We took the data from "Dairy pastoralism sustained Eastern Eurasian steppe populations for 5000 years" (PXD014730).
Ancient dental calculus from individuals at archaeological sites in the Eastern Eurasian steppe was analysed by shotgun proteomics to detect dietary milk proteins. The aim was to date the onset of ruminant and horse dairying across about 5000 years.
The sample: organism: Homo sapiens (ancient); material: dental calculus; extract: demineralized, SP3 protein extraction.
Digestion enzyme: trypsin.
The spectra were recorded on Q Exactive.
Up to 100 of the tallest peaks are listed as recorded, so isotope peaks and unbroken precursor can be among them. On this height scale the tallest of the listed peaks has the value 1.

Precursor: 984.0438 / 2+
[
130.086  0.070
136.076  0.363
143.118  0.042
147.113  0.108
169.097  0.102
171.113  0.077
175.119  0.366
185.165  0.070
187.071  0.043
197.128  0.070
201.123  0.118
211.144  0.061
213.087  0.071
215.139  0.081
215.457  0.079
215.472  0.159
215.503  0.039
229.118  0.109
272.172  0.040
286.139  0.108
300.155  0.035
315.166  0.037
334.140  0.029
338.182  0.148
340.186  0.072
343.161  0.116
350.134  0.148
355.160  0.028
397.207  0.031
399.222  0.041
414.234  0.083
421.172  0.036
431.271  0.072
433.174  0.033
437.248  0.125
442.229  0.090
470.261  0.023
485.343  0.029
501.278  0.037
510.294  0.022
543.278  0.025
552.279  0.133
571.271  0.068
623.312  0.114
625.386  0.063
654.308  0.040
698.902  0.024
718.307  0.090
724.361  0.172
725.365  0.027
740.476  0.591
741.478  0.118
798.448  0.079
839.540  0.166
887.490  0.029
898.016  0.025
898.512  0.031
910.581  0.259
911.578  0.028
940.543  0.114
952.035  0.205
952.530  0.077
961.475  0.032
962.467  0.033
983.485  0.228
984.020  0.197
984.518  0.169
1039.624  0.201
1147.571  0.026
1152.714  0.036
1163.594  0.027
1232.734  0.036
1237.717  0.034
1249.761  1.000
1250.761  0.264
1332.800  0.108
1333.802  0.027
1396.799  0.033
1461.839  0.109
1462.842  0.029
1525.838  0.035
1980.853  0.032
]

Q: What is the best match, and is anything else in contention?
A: GDLGVEM[Oxidation]PLEAVPLVQKR
Probability correct: 0.90

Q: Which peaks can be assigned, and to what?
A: 175.119 y_1, 431.271 y_3, 740.476 y_6, 839.540 y_7, 910.581 y_8, 1039.624 y_9, 1152.714 y_10, 1249.761 y_11, 625.386 y_11++, 1396.799 y_12, 698.902 y_12++, 1525.838 y_13, 898.016 y_16++, 286.139 b_3, 343.161 b_4, 442.229 b_5, 571.271 b_6, 718.307 b_7, 1232.734 y_11-NH3, 1332.800 y_12-CH4SO, 1461.839 y_13-CH4SO, 654.308 b_7-CH4SO, 1163.594 b_12-CH4SO, 315.166 a_4, 414.234 a_5, 543.278 a_6, 952.035 precursor-CH4SO++, 143.118 LG-CO internal, 171.113 LG internal, 197.128 VP internal, 201.123 DL-CO internal, 211.144 PL internal, 229.118 DL internal, 300.155 EAV internal, 340.186 PLE internal, 397.207 EAVP internal, 399.222 LGVE internal, 433.174 GVEM[Oxidation] internal, 510.294 PLEAV internal, 741.478 y_6 M+1, 898.512 y_16++ M+1, 911.578 y_8 M+1, 952.530 precursor-CH4SO++ M+1, 1250.761 y_11 M+1, 1333.802 y_12-CH4SO M+1, 1462.842 y_13-CH4SO M+1

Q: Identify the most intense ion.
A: m/z 1249.761 represents y_11, namely the last 11 residues (PLEAVPLVQKR), charge 1+.

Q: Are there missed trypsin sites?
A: Missed cleavages: 1; C-terminal to K17.

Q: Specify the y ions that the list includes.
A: y1, y3, y6, y7, y8, y9, y10, y11, y12, y13 and y16.

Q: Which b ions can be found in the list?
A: b3, b4, b5, b6 and b7.